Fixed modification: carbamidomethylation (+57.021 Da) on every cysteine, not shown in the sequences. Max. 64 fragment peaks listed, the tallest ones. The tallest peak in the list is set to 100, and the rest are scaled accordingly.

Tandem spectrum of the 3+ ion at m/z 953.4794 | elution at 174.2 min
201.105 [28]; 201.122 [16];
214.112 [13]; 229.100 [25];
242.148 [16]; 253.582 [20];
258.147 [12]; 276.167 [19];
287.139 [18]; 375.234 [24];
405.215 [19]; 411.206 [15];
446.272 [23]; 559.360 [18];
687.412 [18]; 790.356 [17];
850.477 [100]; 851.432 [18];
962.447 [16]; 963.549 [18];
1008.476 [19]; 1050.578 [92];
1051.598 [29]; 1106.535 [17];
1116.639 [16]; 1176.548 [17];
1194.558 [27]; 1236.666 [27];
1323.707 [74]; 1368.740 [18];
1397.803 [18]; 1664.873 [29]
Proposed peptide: QLYPEDFGMIPMISWSLYQLAVTR
Certainty: confident
Formula: C133H200N30O36S2 | Monoisotopic mass: 2857.4183 Da | Share of listed intensity explained: 71% | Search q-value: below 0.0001 | Observed mass: 2857.416 Da | Order not fixed by the main ion series: Q1-L2, P4-I10, P11-I13, T23-R24
Peak identities: y2 at 276.17 | y3 at 375.23 | y4 at 446.27 | y5 at 559.36 | y6 at 687.41 | y7 at 850.48 | y8 at 963.55 | y9 at 1050.58 | y10 at 1236.67 | y11 at 1323.71 | y14 at 1664.87 | b2 at 242.15 | b3 at 405.22 | b10 at 1194.56 | b10-H2O at 1176.55 | internal-PM-CO at 201.11 | internal-IS at 201.12 | internal-PM at 229.10

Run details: Organism of origin: Nematostella vectensis. The proteins had been digested by trypsin. Run on Q Exactive, fragmented with HCD.